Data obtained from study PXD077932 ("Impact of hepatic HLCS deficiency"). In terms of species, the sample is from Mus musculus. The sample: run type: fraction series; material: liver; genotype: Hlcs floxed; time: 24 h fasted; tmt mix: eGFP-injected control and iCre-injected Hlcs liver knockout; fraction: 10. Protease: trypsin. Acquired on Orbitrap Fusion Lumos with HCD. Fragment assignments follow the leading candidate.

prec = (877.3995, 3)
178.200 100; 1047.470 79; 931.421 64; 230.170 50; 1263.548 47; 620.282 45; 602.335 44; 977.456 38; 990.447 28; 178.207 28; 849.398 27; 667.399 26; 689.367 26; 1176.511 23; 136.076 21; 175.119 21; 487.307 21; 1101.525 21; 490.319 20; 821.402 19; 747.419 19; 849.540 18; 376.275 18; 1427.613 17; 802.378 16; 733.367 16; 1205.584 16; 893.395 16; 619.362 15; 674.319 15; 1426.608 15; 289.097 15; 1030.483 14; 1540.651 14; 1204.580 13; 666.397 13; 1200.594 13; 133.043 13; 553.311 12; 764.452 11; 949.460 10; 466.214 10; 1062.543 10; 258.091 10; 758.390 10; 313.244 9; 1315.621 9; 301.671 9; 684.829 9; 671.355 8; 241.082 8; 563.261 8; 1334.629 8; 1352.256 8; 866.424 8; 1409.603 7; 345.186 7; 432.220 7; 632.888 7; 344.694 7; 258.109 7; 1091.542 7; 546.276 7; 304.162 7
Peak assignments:
y1: 175.119
y2: 304.162
y3: 432.220
y4: 563.261
y5: 620.282
y6: 733.367
y7: 893.395
y8: 990.447
y9: 1047.470
y10: 1176.511
y11: 1263.548
y12: 1426.608
y13: 1540.651
b2: 487.307
b3: 602.335
b3^2: 301.671
b4: 689.367
b4^2: 345.186
b5: 849.398
b6: 977.456
b8: 1204.580
b4-H2O: 671.355
a5: 821.402
a6: 949.460
internal PC(cam): 258.091
internal QE: 258.109
internal C(cam)Q: 289.097
imm C(cam): 133.043
imm Y: 136.076
intact tag: 230.170
b8 iso1: 1205.584
y12 iso1: 1427.613
Proposed sequence: K(tmt)EDSC(cam)QLNYSEGPC(cam)LGMQER (prob. 98%)
Modifications: a TMT 6/10/11-plex tag on K1, carbamidomethylation on C5 and carbamidomethylation on C14
Formula: C104[13C]4H173N30[15N]O39S3
Precursor mass error: -0.3 ppm
Species: Mus musculus
Neutral mass: 2629.177 Da
Residues the ladder does not order: K1-E2